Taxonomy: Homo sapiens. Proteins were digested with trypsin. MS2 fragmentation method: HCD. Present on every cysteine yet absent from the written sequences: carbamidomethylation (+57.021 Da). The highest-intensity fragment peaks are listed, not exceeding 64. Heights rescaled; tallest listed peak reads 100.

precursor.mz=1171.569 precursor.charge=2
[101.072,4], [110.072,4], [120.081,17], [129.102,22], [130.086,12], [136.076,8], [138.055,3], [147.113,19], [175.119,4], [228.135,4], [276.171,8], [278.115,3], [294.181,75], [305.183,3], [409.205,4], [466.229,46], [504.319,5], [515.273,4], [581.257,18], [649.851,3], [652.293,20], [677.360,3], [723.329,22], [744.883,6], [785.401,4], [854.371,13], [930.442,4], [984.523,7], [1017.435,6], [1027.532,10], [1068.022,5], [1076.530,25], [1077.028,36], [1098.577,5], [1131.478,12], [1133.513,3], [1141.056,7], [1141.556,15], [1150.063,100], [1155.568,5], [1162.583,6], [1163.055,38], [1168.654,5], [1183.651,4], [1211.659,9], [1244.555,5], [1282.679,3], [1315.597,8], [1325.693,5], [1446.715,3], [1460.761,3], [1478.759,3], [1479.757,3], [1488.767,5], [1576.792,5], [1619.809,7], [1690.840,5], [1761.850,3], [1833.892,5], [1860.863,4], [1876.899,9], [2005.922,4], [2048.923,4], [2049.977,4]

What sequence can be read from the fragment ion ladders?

The neutral mass is 2341.123 Da for the 2+ precursor at m/z 1171.569.

For the y series, read from the C-terminus and start from water plus a proton (19.018):
y1 147.113: +128.095 = K
y2 294.181: +147.068 = F
y3 409.205: +115.024 = D
y4 466.229: +57.024 = G
y5 581.257: +115.028 = D
y6 652.293: +71.036 = A
y7 723.329: +71.036 = A
y8 854.371: +131.042 = M
y9 1017.435: +163.064 = Y
y10 1131.478: +114.043 = N
y11 1244.555: +113.077 = L/I
y12 1315.597: +71.042 = A
Step from the last y ion to MH+: 1026.53 = residues left unassigned

b-ion ladder, read starting at the N-terminus, from a single proton (1.007):
b? 785.401: +784.394 = residues left unassigned
b? 1027.532: +242.131 = tentatively E + L/I, or K + N, order unknown
b? 1098.577: +71.045 = A
b? 1211.659: +113.082 = L/I
b? 1325.693: +114.034 = N
b? 1488.767: +163.074 = Y
b? 1619.809: +131.042 = M
b? 1690.840: +71.031 = A
b? 1876.899: +186.059 = tentatively A + D, or E + G, order unknown

These steps get as far as <gap 784.394><gap 242.131>ALNYMAADGDFK, leaving the gaps open. L = Leu or Ile.

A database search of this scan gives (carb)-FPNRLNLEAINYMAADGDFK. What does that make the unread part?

784.394 = (carb)-FPNRLN (calculated 784.398)
242.131 = LE (calculated 242.127)
Total: 2341.116 Da calculated, 2341.123 Da from the precursor.

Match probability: 0.99
Peak identities: 147.113 is y1; 294.181 is y2; 409.205 is y3; 466.229 is y4; 581.257 is y5; 652.293 is y6; 723.329 is y7; 854.371 is y8; 1017.435 is y9; 1131.478 is y10; 1244.555 is y11; 1315.597 is y12; 1076.530 is y19²⁺; 785.401 is b6; 1027.532 is b8; 1098.577 is b9; 1211.659 is b10; 1325.693 is b11; 1488.767 is b12; 744.883 is b12²⁺; 1619.809 is b13; 1690.840 is b14; 1876.899 is b16; 129.102 is y1-H2O; 130.086 is y1-NH3; 276.171 is y2-H2O; 1068.022 is y19-NH3²⁺; 930.442 is b16-NH3²⁺; 1183.651 is a10; 1460.761 is a12; 1163.055 is p-NH3²⁺; 228.135 is LN internal; 278.115 is NY internal; 120.081 is Imm-F; 136.076 is Imm-Y; 1077.028 is y19²⁺ M+1